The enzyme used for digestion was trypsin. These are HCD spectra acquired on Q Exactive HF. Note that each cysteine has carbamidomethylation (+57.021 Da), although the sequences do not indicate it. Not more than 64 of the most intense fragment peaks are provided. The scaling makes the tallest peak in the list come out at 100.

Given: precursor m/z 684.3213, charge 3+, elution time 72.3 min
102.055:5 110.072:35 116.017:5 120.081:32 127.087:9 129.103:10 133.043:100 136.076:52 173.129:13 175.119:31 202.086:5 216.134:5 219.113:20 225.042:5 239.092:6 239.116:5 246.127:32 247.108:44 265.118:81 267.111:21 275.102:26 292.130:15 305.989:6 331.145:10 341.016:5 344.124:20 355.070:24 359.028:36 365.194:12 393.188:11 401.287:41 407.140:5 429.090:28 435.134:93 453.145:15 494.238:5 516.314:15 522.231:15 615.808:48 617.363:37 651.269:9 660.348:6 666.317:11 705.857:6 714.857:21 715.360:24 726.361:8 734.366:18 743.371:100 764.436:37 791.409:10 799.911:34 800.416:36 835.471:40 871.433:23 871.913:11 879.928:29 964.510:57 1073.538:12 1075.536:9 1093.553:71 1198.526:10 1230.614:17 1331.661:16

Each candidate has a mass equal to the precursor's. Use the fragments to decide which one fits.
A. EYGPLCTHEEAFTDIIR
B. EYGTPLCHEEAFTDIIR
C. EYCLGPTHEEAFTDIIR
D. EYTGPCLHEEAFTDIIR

Best fit: C

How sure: 99%
Assigned peaks:
- a1, 102.055
- imm. H, 110.072
- imm. F, 120.081
- imm. C(cam), 133.043
- imm. Y, 136.076
- y1, 175.119
- int. AF, 219.113
- int. TH, 239.116
- a2, 265.118
- int. HE, 267.111
- b2-H2O, 275.102
- int. CLG, 331.145
- int. GPTH, 393.188
- y3, 401.287
- b3-H2O, 435.134
- b3, 453.145
- y4, 516.314
- y10++, 615.808
- y5, 617.363
- y12-H2O++, 705.857
- y12++, 714.857
- y12++ M+1, 715.360
- y13-H2O++, 734.366
- y13++, 743.371
- y6, 764.436
- y14++, 799.911
- y14++ M+1, 800.416
- y7, 835.471
- y15++, 879.928
- y8, 964.510
- y9-H2O, 1075.536
- y9, 1093.553
- y10, 1230.614
- y11, 1331.661